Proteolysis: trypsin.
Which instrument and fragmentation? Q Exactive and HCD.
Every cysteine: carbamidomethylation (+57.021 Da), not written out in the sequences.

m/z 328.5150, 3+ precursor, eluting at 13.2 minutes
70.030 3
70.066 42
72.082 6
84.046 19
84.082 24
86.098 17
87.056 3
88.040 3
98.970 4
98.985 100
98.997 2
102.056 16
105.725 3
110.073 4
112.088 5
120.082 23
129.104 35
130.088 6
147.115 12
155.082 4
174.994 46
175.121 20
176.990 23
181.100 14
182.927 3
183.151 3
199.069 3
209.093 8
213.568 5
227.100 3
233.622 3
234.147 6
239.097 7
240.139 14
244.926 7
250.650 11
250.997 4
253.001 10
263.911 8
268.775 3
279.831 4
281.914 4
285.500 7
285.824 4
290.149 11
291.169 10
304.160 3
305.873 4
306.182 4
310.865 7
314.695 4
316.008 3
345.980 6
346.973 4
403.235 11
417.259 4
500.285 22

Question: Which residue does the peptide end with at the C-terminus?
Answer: Residue: arginine (R).

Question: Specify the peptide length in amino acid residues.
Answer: Number of residues: 8.

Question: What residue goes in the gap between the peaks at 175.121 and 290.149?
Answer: The difference is 115.028, which corresponds to aspartate (D), residue mass 115.027.

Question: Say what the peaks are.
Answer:
| m/z | ion |
|---|---|
| 70.066 | imm. P |
| 84.082 | imm. K-NH3 |
| 500.285 | y4+ |
| 175.121 | y1+ |
| 84.046 | imm. E-H2O |
| 86.098 | imm. L/I |
| 102.056 | a1+ |
| 290.149 | y2+ |
| 250.650 | y4++ |
| 403.235 | y3+ |
| 209.093 | b2-H2O+ |
| 285.500 | y7+++ |
| 112.088 | imm. R-NH3 |
| 314.695 | y5++ |
| 306.182 | y5-NH3++ |
| 227.100 | b2+ |
| 88.040 | imm. D |
| 233.622 | b4-H2O++ |

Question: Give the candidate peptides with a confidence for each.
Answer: EPEKPIDR
Confidence: confident, 99%